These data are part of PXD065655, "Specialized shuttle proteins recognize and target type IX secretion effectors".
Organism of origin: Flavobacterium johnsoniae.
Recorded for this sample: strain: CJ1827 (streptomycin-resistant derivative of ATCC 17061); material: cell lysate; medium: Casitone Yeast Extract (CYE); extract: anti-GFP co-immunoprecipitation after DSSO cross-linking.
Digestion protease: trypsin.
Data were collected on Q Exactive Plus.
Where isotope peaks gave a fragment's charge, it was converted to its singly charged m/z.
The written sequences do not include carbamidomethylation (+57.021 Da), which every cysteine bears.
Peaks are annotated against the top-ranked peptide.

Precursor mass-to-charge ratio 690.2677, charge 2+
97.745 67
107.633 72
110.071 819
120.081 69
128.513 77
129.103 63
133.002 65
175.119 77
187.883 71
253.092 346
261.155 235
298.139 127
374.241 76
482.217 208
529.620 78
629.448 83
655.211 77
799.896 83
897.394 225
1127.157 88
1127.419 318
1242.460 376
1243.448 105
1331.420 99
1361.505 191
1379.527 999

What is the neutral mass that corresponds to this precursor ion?
Subtract 1.00728 from the m/z and multiply the result by 2: 1378.521 Da.

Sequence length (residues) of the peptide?
A total of 11 residues.

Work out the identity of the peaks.
y1 +R at 175.119 | y3 +CF at 482.217 | y7 at 897.394 | y10 +DDD at 1242.460 | b2 +HD at 253.092 | precursor at 1379.527 | Imm-H at 110.071 | Imm-F at 120.081

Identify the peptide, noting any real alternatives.
HDDDSAQECFR
Est. probability: 99%

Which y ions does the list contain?
y1, y3, y7 and y10.

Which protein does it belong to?
Peptidoglycan hydrolase (SAMN05444388_11381, A0A1M5UBY8), residues 138 to 148 (not unique: other genes encoding it, 1).

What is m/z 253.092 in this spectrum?
Peak at m/z 253.092, assigned b2: the first 2 residues (HD), charge 1+.